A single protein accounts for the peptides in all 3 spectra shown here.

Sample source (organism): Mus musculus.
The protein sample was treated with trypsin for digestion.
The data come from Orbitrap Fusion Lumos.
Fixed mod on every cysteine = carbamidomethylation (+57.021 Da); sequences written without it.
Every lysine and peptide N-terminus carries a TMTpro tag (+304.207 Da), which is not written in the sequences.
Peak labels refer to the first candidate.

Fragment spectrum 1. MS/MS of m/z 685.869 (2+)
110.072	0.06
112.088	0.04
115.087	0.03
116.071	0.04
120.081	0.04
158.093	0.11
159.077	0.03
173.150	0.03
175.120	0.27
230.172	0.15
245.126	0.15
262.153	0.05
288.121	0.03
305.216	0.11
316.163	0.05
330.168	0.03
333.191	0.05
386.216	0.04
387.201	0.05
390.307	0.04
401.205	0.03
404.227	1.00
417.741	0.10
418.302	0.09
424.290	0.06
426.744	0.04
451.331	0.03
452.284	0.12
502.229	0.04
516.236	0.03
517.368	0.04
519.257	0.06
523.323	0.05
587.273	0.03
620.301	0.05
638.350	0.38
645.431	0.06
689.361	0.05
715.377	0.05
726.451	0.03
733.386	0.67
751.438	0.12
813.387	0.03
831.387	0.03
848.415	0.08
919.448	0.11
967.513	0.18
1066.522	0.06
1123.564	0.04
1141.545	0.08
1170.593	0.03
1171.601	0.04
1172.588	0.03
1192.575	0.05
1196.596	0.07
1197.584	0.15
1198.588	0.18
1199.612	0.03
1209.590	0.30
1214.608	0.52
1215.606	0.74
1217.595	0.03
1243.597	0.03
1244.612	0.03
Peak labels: 112.088 is immonium R-NH3, 120.081 is immonium F, 158.093 is y1-NH3, 159.077 is internal AS, 175.120 is y1, 245.126 is y2-NH3, 262.153 is y2, 288.121 is internal TDA, 305.216 is whole tag, 316.163 is y3-NH3, 330.168 is internal DLT, 333.191 is y3, 386.216 is y4-H2O, 387.201 is y4-NH3, 401.205 is internal ADLT, 404.227 is y4, 424.290 is a1, 452.284 is b1, 502.229 is y5-NH3, 519.257 is y5, 523.323 is b2, 620.301 is y6, 638.350 is b3, 715.377 is y7-H2O, 733.386 is y7, 751.438 is b4, 831.387 is y8-NH3, 848.415 is y8, 919.448 is y9, 967.513 is b6
Best match: FADLTDAASR, probability 99%

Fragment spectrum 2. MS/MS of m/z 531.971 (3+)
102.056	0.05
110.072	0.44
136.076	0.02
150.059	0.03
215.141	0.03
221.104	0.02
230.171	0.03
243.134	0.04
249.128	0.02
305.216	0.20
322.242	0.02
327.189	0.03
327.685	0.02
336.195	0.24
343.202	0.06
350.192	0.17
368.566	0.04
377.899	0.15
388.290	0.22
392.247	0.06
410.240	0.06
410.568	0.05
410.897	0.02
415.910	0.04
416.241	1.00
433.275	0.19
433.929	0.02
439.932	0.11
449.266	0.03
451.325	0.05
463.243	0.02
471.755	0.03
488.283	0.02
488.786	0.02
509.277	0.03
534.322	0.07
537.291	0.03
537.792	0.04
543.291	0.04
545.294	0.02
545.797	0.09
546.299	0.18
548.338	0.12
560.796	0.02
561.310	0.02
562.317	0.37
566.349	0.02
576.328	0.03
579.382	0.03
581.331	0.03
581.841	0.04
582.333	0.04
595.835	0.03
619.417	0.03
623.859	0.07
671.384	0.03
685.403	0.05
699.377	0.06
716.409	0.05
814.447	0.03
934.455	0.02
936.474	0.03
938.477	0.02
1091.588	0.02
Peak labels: 102.056 is immonium E, 110.072 is immonium H, 150.059 is y1, 249.128 is y2, 305.216 is whole tag, 350.192 is b3++, 433.275 is b1, 534.322 is a2, 545.294 is b2-NH3, 562.317 is b2, 566.349 is b4++, 623.859 is b5++, 671.384 is a3, 685.403 is internal HKD, 699.377 is b3, 814.447 is internal EHKD
Best match: QEHKDVVM, probability 99%

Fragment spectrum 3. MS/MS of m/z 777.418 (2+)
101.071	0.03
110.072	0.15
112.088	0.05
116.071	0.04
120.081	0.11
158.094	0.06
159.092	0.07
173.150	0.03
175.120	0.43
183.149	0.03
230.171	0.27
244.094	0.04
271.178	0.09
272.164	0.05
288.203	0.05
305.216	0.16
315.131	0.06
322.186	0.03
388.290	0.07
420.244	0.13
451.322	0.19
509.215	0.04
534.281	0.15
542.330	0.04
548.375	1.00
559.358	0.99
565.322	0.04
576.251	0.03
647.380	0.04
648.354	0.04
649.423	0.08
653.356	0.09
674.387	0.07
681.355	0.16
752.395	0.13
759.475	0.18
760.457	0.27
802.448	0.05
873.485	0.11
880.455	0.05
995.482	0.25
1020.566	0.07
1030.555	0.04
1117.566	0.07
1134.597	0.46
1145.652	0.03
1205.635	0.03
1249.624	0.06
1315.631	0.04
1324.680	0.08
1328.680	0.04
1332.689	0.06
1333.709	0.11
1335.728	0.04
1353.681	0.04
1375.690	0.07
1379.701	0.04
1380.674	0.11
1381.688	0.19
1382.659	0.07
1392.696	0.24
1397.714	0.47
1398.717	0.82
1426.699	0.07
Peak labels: 101.071 is immonium Q, 112.088 is immonium R-NH3, 120.081 is immonium F, 158.094 is y1-NH3, 175.120 is y1, 271.178 is y2-NH3, 272.164 is internal LGT, 288.203 is y2, 305.216 is whole tag, 315.131 is internal AQD, 420.244 is b1, 542.330 is y5-NH3, 559.358 is y5, 653.356 is a3, 674.387 is y6, 681.355 is b3, 752.395 is b4, 802.448 is y7, 873.485 is y8, 880.455 is b5, 995.482 is b6, 1117.566 is y10-NH3, 1134.597 is y10
Best match: DNFAQDLGTLR, probability 99%

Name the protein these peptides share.
Glial fibrillary acidic protein (Gfap, P03995).

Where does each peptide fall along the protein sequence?
DNFAQDLGTLR (139-149), FADLTDAASR (258-267), QEHKDVVM (423-430).

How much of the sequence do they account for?
Coverage by residue: 29 of 430 (7%).